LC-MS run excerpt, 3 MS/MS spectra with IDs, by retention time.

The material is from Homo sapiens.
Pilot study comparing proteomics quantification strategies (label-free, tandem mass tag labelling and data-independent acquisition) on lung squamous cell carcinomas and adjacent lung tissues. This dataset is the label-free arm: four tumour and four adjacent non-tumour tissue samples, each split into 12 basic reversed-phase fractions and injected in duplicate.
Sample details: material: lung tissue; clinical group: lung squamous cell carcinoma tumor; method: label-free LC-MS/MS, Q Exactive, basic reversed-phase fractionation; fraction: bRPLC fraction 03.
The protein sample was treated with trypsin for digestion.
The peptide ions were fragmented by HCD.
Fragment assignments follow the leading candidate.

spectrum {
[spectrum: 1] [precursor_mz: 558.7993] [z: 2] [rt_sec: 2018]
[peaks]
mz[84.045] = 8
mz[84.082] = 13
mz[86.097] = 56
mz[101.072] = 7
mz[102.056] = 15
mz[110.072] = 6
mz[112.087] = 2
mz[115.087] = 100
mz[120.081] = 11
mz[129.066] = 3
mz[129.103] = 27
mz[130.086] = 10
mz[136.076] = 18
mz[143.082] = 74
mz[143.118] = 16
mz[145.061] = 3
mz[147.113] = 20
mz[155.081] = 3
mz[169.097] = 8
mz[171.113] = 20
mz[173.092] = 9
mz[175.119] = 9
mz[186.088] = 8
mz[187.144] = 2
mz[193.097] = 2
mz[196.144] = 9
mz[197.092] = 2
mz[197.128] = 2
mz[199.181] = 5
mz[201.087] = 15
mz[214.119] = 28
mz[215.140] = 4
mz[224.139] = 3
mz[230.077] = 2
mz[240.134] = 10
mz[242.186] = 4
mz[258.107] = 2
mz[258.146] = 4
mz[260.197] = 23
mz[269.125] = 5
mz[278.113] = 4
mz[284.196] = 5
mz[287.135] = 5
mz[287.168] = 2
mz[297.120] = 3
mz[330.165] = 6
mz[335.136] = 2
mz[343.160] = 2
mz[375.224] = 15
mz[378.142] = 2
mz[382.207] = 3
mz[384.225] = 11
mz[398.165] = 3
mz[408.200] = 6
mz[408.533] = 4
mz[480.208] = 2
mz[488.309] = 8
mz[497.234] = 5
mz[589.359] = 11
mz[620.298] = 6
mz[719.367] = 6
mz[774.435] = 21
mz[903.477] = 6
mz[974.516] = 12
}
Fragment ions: 147.113 [y1 +K]; 260.197 [y2 +L]; 375.224 [y3 +D]; 488.309 [y4 +L]; 589.359 [y5 +T]; 774.435 [y7 +GQ]; 903.477 [y8 +E]; 974.516 [y9 +A]; 143.082 [b1 +(carb)-V]; 214.119 [b2 +A]; 343.160 [b3 +E]; 129.103 [y1-H2O]; 130.086 [y1-NH3]; 242.186 [y2-H2O]; 115.087 [a1]; 173.092 [internal AE-CO]; 186.088 [internal GQ]; 187.144 [internal TL-CO]; 197.128 [internal TL-H2O]; 201.087 [internal AE]; 215.140 [internal TL]; 258.107 [internal AEG]; 269.125 [internal GQT-H2O]; 287.135 [internal GQT]; 330.165 [internal TLD]; 84.045 [imm E-H2O]; 84.082 [imm K-NH3]; 86.097 [imm L/I]; 101.072 [imm Q]; 102.056 [imm E]
Hits: {"(carb)-VAEGQTLDLK": 0.99}

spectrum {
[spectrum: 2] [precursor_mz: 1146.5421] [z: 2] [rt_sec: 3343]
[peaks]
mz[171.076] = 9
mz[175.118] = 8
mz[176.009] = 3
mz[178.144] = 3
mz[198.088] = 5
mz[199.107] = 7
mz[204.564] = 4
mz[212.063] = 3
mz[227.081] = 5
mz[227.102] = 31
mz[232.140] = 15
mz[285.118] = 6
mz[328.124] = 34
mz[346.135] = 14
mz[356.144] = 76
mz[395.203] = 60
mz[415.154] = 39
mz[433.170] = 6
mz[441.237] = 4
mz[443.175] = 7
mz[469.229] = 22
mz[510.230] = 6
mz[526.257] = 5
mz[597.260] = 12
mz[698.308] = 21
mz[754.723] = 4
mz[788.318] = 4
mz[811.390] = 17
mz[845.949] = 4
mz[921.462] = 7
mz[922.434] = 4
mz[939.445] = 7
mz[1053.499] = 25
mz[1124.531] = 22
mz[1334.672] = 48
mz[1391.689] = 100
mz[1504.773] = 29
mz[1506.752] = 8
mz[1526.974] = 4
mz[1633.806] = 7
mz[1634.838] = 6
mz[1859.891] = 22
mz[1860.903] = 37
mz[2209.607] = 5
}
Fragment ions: 175.118 [y1 +R]; 232.140 [y2 +G]; 395.203 [y3 +Y]; 510.230 [y4 +D]; 597.260 [y5 +S]; 698.308 [y6 +T]; 811.390 [y7 +L]; 939.445 [y8 +Q]; 1053.499 [y9 +N]; 1124.531 [y10 +A]; 1334.672 [y12 +PL]; 1391.689 [y13 +G]; 1504.773 [y14 +L]; 1633.806 [y15 +E]; 1859.891 [y17 +PE]; 346.135 [b3 +(carb)-SNT]; 433.170 [b4 +S]; 922.434 [y8-NH3]; 921.462 [y17-H2O^2]; 227.081 [b2-H2O]; 328.124 [b3-H2O]; 415.154 [b4-H2O]; 199.107 [internal PE-CO]; 227.102 [internal PE]; 356.144 [internal PEE]; 443.175 [internal SPEE]; 469.229 [internal PEEL]; 1860.903 [y17 iso1]
Hits: {"(carb)-SNTSPEELGPLANQLTSDYGR": 0.99}

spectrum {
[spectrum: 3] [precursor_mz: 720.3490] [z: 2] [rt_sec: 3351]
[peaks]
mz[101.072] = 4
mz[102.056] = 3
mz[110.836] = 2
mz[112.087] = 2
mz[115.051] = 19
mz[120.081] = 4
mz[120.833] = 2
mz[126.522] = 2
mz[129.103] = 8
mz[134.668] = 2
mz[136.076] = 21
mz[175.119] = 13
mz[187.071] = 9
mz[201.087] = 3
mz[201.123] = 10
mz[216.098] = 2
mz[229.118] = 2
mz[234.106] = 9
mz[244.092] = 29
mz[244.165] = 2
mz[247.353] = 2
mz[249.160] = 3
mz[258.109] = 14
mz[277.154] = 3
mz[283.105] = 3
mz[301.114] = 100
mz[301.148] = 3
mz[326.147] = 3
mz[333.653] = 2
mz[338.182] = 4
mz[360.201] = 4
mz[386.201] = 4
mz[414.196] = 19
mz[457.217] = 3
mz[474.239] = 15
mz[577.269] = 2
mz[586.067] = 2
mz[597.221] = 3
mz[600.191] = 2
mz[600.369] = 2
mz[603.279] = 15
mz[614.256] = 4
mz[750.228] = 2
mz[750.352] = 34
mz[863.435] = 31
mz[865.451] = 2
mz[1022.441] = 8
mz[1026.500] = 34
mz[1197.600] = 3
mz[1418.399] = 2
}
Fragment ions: 175.119 [y1 +R]; 360.201 [y3 +GQ]; 474.239 [y4 +N]; 603.279 [y5 +E]; 750.352 [y6 +F]; 863.435 [y7 +L]; 1026.500 [y8 +Y]; 115.051 [b1 +(carb)-A]; 244.092 [b2 +E]; 301.114 [b3 +G]; 414.196 [b4 +L]; 577.269 [b5 +Y]; 457.217 [y4-NH3]; 283.105 [b3-H2O]; 216.098 [a2]; 386.201 [a4]; 187.071 [internal EG]; 249.160 [internal LY-CO]; 277.154 [internal LY]; 101.072 [imm Q]; 102.056 [imm E]; 112.087 [imm R-NH3]; 120.081 [imm F]; 136.076 [imm Y]
Hits: {"(carb)-AEGLYLFENGQR": 0.99}